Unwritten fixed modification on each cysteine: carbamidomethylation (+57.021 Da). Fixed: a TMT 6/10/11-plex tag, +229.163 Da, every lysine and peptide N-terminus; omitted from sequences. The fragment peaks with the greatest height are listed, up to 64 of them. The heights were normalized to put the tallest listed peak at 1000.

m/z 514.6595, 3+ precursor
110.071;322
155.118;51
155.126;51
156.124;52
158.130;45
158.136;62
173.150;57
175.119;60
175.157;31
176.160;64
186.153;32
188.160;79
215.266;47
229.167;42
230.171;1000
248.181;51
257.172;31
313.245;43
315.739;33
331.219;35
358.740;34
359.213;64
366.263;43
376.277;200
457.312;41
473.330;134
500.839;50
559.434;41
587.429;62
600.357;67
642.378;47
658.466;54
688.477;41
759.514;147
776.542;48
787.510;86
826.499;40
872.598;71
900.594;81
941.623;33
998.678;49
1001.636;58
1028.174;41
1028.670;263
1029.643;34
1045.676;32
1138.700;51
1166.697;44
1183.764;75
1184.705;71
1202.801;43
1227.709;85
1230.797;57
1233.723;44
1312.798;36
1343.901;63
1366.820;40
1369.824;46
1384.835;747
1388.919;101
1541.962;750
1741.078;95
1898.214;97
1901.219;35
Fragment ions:
y1: 376.277
y2²⁺: 257.172
y3: 642.378
y5: 826.499
y6: 1183.764
b1: 359.213
b2²⁺: 358.740
b3: 787.510
b4: 900.594
b5: 1029.643
b6: 1166.697
a1: 331.219
a2: 688.477
a3: 759.514
a4: 872.598
a5: 1001.636
a6: 1138.700
precursor: 1541.962
imm H: 110.071
whole tag: 230.171
Proposed peptide: EKALEHK 0.99
Chemical formula: C61[13C]12H123N14[15N]3O18; Theoretical neutral mass: 1540.9546 Da; Mass error: +1.4 ppm; Bond coverage: 6 of 6; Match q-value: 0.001; Measured neutral mass: 1540.957 Da; Stretches of unproven order: none

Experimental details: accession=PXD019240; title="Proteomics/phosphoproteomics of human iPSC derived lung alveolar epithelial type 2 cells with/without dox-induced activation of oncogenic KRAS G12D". Sample: Homo sapiens. Sample conditions: strain: iPSC line with NKX2-1 GFP and SFTPC tdTomato reporters; material: iPSC-derived alveolar epithelial type 2 cells; genotype: doxycycline-inducible KRAS G12D in AAVS1; extract: whole proteome; tmt mix: doxycycline vs vehicle. Proteolysis was carried out with trypsin. What were the spectra measured on? Q Exactive HF-X. Multiply charged fragments may be listed at their singly charged m/z, since the data were charge-deconvoluted.